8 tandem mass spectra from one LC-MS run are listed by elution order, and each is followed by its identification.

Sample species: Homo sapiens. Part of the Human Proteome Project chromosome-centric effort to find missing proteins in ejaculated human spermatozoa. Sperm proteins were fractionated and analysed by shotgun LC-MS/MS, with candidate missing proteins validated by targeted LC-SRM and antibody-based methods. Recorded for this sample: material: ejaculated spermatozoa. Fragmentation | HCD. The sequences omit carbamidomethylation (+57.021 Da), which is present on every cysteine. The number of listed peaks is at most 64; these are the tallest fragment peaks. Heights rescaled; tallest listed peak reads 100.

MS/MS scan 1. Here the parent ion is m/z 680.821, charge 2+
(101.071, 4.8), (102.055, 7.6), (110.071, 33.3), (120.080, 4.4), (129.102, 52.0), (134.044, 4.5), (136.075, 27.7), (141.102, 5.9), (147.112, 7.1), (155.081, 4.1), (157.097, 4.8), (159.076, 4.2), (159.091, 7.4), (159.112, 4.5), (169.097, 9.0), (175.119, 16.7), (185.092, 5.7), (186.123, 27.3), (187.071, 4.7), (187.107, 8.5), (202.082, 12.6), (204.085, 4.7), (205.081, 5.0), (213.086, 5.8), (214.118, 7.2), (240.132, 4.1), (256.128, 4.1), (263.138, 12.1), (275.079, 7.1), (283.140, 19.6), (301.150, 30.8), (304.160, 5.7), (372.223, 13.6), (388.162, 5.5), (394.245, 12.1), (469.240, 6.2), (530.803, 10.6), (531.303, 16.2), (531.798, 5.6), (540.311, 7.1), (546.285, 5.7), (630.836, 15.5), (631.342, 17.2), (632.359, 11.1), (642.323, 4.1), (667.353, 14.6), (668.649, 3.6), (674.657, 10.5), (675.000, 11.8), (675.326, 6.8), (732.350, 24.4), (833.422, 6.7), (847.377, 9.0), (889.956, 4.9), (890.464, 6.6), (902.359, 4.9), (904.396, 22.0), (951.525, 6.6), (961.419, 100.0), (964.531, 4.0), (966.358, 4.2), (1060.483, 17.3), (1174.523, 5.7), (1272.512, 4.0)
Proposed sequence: VSNVGGDGEEIER
Certainty: 99%
Protein's organism: Homo sapiens
Labelled peaks:
m/z 175.12: y1
m/z 304.16: y2
m/z 546.29: y4
m/z 675.33: y5
m/z 732.35: y6
m/z 847.38: y7
m/z 904.40: y8
m/z 961.42: y9
m/z 1060.48: y10
m/z 1174.52: y11
m/z 187.11: b2
m/z 301.15: b3
m/z 169.10: b2-H2O
m/z 283.14: b3-H2O
m/z 159.11: a2
m/z 214.12: int. VGG
m/z 102.06: imm. E

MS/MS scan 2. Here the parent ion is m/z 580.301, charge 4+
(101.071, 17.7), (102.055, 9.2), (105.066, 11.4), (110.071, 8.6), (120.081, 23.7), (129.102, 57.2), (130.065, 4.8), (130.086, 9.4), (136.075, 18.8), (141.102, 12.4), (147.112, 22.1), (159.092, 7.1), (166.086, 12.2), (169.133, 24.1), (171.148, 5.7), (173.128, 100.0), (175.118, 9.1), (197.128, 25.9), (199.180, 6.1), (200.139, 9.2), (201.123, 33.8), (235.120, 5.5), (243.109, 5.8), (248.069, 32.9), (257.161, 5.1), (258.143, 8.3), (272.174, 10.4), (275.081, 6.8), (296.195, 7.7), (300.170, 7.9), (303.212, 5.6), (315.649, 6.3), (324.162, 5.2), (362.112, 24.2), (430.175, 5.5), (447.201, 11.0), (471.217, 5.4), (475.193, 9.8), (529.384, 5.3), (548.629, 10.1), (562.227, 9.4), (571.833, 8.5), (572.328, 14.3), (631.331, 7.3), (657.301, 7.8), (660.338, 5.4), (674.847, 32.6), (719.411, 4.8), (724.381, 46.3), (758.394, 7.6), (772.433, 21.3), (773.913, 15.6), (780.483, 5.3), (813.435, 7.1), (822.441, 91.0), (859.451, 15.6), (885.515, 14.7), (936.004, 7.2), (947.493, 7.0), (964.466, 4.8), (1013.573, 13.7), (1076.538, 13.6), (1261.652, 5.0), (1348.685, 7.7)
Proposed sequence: TVSCNIPVVSGKECEEIIRK
Certainty: 99%
Protein's organism: Homo sapiens
Labelled peaks:
m/z 147.11: y1
m/z 303.21: y2
m/z 529.38: y4
m/z 947.49: y7
m/z 1076.54: y8
m/z 1261.65: y10
m/z 631.33: y10^2
m/z 1348.69: y11
m/z 674.85: y11^2
m/z 724.38: y12^2
m/z 773.91: y13^2
m/z 822.44: y14^2
m/z 548.63: y14^3
m/z 936.00: y16^2
m/z 201.12: b2
m/z 562.23: b5
m/z 129.10: y1-H2O
m/z 130.09: y1-NH3
m/z 200.14: y3-NH3^2
m/z 813.44: y14-H2O^2
m/z 430.18: b4-H2O
m/z 657.30: b6-H2O
m/z 173.13: a2
m/z 169.13: int. PV-CO
m/z 197.13: int. PV
m/z 248.07: int. SC
m/z 258.14: int. KE
m/z 275.08: int. CN
m/z 296.20: int. PVV
m/z 362.11: int. SCN
m/z 475.19: int. SCNI
m/z 102.06: imm. E

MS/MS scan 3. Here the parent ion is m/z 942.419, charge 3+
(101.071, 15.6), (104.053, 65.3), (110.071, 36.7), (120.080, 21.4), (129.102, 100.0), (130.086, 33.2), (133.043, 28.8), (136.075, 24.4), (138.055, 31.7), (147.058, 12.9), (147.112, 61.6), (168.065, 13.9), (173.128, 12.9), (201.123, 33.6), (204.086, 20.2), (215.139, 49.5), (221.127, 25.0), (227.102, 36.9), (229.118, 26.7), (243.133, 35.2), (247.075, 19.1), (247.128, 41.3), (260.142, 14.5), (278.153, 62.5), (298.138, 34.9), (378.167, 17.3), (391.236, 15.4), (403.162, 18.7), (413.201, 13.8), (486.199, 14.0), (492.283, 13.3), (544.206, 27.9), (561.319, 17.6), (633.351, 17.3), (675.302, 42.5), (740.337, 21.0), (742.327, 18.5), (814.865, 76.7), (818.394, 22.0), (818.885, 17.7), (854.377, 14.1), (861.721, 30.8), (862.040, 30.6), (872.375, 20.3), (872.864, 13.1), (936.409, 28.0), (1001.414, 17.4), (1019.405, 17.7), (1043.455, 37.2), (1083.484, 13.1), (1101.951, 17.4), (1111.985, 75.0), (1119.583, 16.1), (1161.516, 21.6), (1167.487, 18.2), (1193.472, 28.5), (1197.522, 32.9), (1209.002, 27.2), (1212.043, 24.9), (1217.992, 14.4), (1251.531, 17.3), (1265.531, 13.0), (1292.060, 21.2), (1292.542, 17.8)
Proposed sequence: LECTVHNLDDERMEQMSNMTLMK
Certainty: 99%
Protein's organism: Homo sapiens
Labelled peaks:
m/z 147.11: y1
m/z 278.15: y2
m/z 391.24: y3
m/z 492.28: y4
m/z 1083.48: y9
m/z 814.87: y13^2
m/z 872.38: y14^2
m/z 1043.46: y17^2
m/z 1111.99: y18^2
m/z 1161.52: y19^2
m/z 1212.04: y20^2
m/z 1292.06: y21^2
m/z 243.13: b2
m/z 403.16: b3
m/z 740.34: b6
m/z 854.38: b7
m/z 1197.52: b10
m/z 1001.41: b16^2
m/z 1101.95: b18^2
m/z 1167.49: b19^2
m/z 1217.99: b20^2
m/z 129.10: y1-H2O
m/z 130.09: y1-NH3
m/z 260.14: y2-H2O
m/z 486.20: b4-H2O
m/z 1209.00: b20-H2O^2
m/z 1265.53: b21-H2O^2
m/z 215.14: a2
m/z 936.41: precursor-H2O^3
m/z 173.13: int. TV-CO
m/z 201.12: int. TV
m/z 229.12: int. LD
m/z 101.07: imm. Q
m/z 104.05: imm. M
m/z 110.07: imm. H
m/z 133.04: imm. C(cam)

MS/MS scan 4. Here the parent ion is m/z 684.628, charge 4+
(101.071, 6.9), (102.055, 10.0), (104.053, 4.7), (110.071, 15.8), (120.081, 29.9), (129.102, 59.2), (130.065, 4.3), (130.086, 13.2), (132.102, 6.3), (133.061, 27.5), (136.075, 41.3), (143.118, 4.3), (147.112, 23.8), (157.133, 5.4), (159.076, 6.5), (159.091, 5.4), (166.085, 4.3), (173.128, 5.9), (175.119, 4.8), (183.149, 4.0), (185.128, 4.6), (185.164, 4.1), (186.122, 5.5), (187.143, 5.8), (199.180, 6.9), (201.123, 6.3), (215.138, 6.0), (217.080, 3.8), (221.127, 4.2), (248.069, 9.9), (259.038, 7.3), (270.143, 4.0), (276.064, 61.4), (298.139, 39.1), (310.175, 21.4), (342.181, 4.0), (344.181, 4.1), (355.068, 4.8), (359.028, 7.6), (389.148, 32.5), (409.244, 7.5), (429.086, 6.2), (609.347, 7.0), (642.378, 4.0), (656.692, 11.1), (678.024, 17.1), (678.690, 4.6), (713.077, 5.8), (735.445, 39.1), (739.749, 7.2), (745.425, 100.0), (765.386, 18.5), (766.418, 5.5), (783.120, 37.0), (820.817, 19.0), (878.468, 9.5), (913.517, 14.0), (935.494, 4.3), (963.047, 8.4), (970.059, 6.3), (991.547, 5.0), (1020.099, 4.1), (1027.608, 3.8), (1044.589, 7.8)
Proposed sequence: DCILPPTRPTDKPLRLPLQDVYK
Certainty: 90%
Labelled peaks:
m/z 147.11: y1
m/z 310.18: y2
m/z 409.24: y3
m/z 735.45: y12^2
m/z 970.06: y16^2
m/z 713.08: y18^3
m/z 745.43: y19^3
m/z 783.12: y20^3
m/z 820.82: y21^3
m/z 276.06: b2
m/z 389.15: b3
m/z 129.10: y1-H2O
m/z 130.09: y1-NH3
m/z 248.07: a2
m/z 217.08: int. TD
m/z 101.07: imm. Q
m/z 136.08: imm. Y

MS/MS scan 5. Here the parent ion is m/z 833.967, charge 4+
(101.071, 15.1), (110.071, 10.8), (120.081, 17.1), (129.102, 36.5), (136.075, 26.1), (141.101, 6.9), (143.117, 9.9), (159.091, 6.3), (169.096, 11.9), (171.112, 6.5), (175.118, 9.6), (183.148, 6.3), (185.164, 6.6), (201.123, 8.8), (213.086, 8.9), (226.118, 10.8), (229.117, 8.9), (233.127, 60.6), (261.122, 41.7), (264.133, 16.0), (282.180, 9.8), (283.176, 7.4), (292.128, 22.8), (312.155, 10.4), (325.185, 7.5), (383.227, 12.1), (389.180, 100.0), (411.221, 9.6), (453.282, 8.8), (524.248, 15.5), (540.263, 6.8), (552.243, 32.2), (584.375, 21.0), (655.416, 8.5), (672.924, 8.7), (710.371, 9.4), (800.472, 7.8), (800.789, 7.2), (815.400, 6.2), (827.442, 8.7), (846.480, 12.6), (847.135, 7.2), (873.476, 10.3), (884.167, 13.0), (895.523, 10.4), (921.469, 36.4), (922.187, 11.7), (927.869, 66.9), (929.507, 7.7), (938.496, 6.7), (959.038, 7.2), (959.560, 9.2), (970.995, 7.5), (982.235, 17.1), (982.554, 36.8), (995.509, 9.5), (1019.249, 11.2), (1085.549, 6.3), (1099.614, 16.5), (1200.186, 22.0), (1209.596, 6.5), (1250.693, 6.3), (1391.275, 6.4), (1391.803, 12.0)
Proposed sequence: PYQYPALTPEQKKELSDIAHRIVAPGKGIL
Certainty: 90%
Protein's organism: Homo sapiens
Labelled peaks:
m/z 584.38: y6
m/z 655.42: y7
m/z 672.92: y13^2
m/z 1200.19: y22^2
m/z 800.47: y22^3
m/z 895.52: y25^3
m/z 927.87: y26^3
m/z 982.24: y27^3
m/z 261.12: b2
m/z 389.18: b3
m/z 552.24: b4
m/z 815.40: b7-H2O
m/z 233.13: a2
m/z 524.25: a4
m/z 141.10: int. PA-CO
m/z 143.12: int. VA-CO
m/z 169.10: int. PA
m/z 171.11: int. VA
m/z 201.12: int. LS
m/z 226.12: int. APG
m/z 229.12: int. DI
m/z 264.13: int. YQ-CO
m/z 282.18: int. PAL
m/z 283.18: int. PGK
m/z 292.13: int. YQ
m/z 325.19: int. VAPG
m/z 383.23: int. PALT
m/z 453.28: int. PGKGI
m/z 101.07: imm. Q
m/z 110.07: imm. H
m/z 136.08: imm. Y

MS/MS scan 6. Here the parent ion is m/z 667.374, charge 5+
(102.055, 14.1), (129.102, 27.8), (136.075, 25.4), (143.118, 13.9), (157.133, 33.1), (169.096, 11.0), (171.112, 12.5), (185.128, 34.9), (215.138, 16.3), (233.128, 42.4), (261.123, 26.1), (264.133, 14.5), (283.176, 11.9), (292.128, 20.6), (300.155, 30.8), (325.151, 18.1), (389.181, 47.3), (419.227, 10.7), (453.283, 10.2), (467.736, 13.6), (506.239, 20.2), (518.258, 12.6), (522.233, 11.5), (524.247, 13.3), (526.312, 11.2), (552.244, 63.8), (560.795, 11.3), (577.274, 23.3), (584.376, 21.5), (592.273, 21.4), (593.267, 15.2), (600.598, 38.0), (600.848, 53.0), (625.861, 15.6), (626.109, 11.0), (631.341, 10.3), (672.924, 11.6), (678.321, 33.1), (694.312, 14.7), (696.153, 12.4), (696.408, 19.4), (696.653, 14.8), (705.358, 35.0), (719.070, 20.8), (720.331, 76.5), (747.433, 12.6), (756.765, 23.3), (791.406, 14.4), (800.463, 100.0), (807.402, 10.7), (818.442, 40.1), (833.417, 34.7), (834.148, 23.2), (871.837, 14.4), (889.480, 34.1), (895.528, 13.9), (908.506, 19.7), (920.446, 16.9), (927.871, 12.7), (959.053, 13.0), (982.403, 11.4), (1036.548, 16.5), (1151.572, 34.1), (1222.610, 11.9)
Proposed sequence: PYQYPALTPEQKKELSDIAHRIVAPGKGIL
Certainty: 90%
Protein's organism: Homo sapiens
Labelled peaks:
m/z 584.38: y6
m/z 672.92: y13^2
m/z 800.46: y22^3
m/z 834.15: y23^3
m/z 871.84: y24^3
m/z 895.53: y25^3
m/z 927.87: y26^3
m/z 261.12: b2
m/z 389.18: b3
m/z 552.24: b4
m/z 720.33: b6
m/z 833.42: b7
m/z 233.13: a2
m/z 524.25: a4
m/z 283.18: int. PGK
m/z 300.16: int. DIA
m/z 453.28: int. PGKGI
m/z 102.06: imm. E
m/z 136.08: imm. Y

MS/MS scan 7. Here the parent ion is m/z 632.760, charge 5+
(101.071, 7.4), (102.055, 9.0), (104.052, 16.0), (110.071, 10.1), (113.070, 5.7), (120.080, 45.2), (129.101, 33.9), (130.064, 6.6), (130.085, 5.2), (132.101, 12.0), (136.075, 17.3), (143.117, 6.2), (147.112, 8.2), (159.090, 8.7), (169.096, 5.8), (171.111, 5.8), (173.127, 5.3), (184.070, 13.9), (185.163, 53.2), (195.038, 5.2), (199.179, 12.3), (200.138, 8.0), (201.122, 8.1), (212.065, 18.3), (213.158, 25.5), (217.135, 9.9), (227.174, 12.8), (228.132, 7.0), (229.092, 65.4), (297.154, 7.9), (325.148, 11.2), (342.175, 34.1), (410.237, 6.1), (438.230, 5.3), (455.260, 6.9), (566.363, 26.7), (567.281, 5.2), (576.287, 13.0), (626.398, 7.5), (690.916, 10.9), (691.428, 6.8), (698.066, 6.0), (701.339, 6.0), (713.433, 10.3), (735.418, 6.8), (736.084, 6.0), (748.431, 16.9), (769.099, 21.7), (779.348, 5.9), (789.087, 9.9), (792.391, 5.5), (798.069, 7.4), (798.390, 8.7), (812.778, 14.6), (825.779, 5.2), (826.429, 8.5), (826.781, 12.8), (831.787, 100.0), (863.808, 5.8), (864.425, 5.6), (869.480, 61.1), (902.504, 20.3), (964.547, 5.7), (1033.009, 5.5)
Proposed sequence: NNILVIGMTNRPDLIDEALLRPGRLEVK
Certainty: 90%
Protein's organism: Homo sapiens
Labelled peaks:
m/z 147.11: y1
m/z 626.40: y11^2
m/z 690.92: y12^2
m/z 748.43: y13^2
m/z 735.42: y19^3
m/z 769.10: y20^3
m/z 812.78: y21^3
m/z 831.79: y22^3
m/z 869.48: y23^3
m/z 902.50: y24^3
m/z 229.09: b2
m/z 342.18: b3
m/z 455.26: b4
m/z 129.10: y1-H2O
m/z 130.09: y1-NH3
m/z 212.07: b2-NH3
m/z 325.15: b3-NH3
m/z 438.23: b4-NH3
m/z 143.12: int. IG-CO
m/z 171.11: int. IG
m/z 185.16: int. LV-CO
m/z 199.18: int. IL-CO
m/z 200.14: int. NI-CO
m/z 213.16: int. LV
m/z 227.17: int. IL
m/z 228.13: int. NI
m/z 102.06: imm. E
m/z 104.05: imm. M

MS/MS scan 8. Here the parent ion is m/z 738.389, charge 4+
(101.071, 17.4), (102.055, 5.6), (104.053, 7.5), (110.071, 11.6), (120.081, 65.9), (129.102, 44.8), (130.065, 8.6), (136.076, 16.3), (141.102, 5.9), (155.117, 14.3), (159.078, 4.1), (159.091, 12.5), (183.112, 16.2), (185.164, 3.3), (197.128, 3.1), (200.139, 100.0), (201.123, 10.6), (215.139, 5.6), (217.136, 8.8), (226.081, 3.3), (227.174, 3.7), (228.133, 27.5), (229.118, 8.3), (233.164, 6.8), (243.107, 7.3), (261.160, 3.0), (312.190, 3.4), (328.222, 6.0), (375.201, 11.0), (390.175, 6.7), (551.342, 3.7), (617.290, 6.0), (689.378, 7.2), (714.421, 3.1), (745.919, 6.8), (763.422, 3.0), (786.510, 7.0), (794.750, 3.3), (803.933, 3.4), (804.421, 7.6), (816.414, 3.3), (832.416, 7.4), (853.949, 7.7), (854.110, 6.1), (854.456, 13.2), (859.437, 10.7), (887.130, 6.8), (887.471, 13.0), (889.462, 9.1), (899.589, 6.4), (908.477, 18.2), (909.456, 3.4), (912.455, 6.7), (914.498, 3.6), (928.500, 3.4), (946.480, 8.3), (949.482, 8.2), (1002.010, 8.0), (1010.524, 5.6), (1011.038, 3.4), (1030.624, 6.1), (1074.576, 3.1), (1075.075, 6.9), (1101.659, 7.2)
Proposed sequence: NLFNQWKQNATDIM[+15.9949]EAMLKRLVSAL
Certainty: 90%
Protein's organism: Homo sapiens
Labelled peaks:
m/z 786.51: y7
m/z 899.59: y8
m/z 1030.62: y9
m/z 1101.66: y10
m/z 551.34: y10^2
m/z 689.38: y12^2
m/z 745.92: y13^2
m/z 853.95: y15^2
m/z 889.46: y16^2
m/z 946.48: y17^2
m/z 1010.52: y18^2
m/z 1074.58: y19^2
m/z 859.44: y22^3
m/z 908.48: y23^3
m/z 228.13: b2
m/z 375.20: b3
m/z 617.29: b5
m/z 914.50: y17-CH4SO^2
m/z 1002.01: y18-NH3^2
m/z 200.14: a2
m/z 201.12: int. DI-CO
m/z 229.12: int. DI
m/z 233.16: int. LF-CO
m/z 243.11: int. NQ
m/z 261.16: int. LF
m/z 390.18: int. FNQ
m/z 101.07: imm. Q
m/z 102.06: imm. E
m/z 104.05: imm. M
m/z 120.08: imm. F
m/z 159.09: imm. W
m/z 854.46: y15^2 M+1
m/z 1075.08: y19^2 M+1